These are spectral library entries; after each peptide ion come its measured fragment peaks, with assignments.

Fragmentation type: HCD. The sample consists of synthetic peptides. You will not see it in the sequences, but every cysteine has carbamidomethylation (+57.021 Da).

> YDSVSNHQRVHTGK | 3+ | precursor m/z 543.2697
110.071	9	imm(H)
119.049	4	?
129.102	10	y1-H2O
136.076	100	imm(Y)
149.947	4	?
159.113	9	?
187.107	5	y2-NH3
204.133	5	y2
207.112	5	?
233.091	13	?
251.102	19	a2
279.098	17	b2
284.122	4	?
284.875	4	?
293.619	4	?
296.134	4	int HTG
302.788	4	?
305.182	20	y3
326.833	4	?
366.014	4	?
366.133	4	b3
367.894	4	?
424.233	5	y4-H2O
442.243	5	y4
446.845	3	?
482.836	5	?
509.264	7	?
509.773	4	?
523.767	4	?
538.785	5	y9(2+)
565.285	4	?
566.786	6	?
570.637	4	?
573.302	6	y10-H2O(2+)
573.799	8	y10-NH3(2+)
582.308	19	y10(2+)
602.300	5	?
623.320	4	y11-NH3(2+)
631.836	4	y11(2+)
657.845	3	?
659.817	5	?
666.346	8	y12-H2O(2+)
668.815	4	?
675.356	20	y12(2+)
697.405	5	y6
715.846	5	?
723.859	8	y13-H2O(2+)
724.364	10	y13-NH3(2+)
732.868	11	y13(2+)
733.368	12	y13(2+) iso1
908.483	4	?
961.294	4	?
963.531	4	?
1045.521	4	?
1051.018	4	?
1128.596	4	?
1163.595	7	y10
1238.252	3	?
1298.592	3	?
1418.447	4	?
1429.143	3	?
1431.050	4	?
1525.333	4	?
1616.886	3	?
Reliability: 99%